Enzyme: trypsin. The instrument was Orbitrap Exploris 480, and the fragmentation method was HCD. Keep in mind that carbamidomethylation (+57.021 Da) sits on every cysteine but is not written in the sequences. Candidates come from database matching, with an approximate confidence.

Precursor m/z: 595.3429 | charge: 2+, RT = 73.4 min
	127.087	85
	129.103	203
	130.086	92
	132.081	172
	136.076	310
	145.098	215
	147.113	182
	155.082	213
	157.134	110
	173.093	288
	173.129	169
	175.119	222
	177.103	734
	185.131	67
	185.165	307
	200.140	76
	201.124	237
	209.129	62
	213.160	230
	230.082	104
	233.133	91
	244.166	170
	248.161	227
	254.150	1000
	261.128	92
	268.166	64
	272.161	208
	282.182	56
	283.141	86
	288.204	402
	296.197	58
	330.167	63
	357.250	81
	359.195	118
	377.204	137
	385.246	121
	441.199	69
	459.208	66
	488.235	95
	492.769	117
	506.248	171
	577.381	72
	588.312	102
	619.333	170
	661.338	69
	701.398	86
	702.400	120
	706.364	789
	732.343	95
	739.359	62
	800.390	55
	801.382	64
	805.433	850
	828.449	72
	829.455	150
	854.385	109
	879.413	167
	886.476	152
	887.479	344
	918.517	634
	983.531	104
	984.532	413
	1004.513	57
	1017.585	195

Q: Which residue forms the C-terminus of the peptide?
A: K, that is, lysine.

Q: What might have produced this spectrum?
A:
* ATVLVSLEETK, probability 90%

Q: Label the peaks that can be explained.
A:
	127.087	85 ?
	129.103	203 y1-H2O
	130.086	92 y1-NH3
	132.081	172 ?
	136.076	310 ?
	145.098	215 a2
	147.113	182 y1
	155.082	213 b2-H2O
	157.134	110 ?
	173.093	288 b2
	173.129	169 internal TV-CO
	175.119	222 ?
	177.103	734 ?
	185.131	67 ?
	185.165	307 internal VL-CO
	200.140	76 ?
	201.124	237 internal TV
	209.129	62 ?
	213.160	230 internal VL
	230.082	104 ?
	233.133	91 ?
	244.166	170 a3
	248.161	227 y2
	254.150	1000 b3-H2O
	261.128	92 ?
	268.166	64 ?
	272.161	208 b3
	282.182	56 ?
	283.141	86 ?
	288.204	402 ?
	296.197	58 ?
	330.167	63 internal SLE
	357.250	81 a4
	359.195	118 y3-H2O
	377.204	137 y3
	385.246	121 b4
	441.199	69 ?
	459.208	66 internal SLEE
	488.235	95 y4-H2O
	492.769	117 ?
	506.248	171 y4
	577.381	72 ?
	588.312	102 ?
	619.333	170 y5
	661.338	69 ?
	701.398	86 ?
	702.400	120 ?
	706.364	789 y6
	732.343	95 ?
	739.359	62 ?
	800.390	55 ?
	801.382	64 ?
	805.433	850 y7
	828.449	72 ?
	829.455	150 ?
	854.385	109 ?
	879.413	167 ?
	886.476	152 ?
	887.479	344 ?
	918.517	634 y8
	983.531	104 ?
	984.532	413 ?
	1004.513	57 ?
	1017.585	195 y9

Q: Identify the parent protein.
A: CREG-like beta-barrel domain-containing protein (A0A8R2AJU3), residues 123 to 133.

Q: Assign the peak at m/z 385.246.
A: The peak at m/z 385.246 comes from b4, that is, the first 4 residues (ATVL), charge 1+.

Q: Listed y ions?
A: y1, y2, y3, y4, y5, y6, y7, y8 and y9.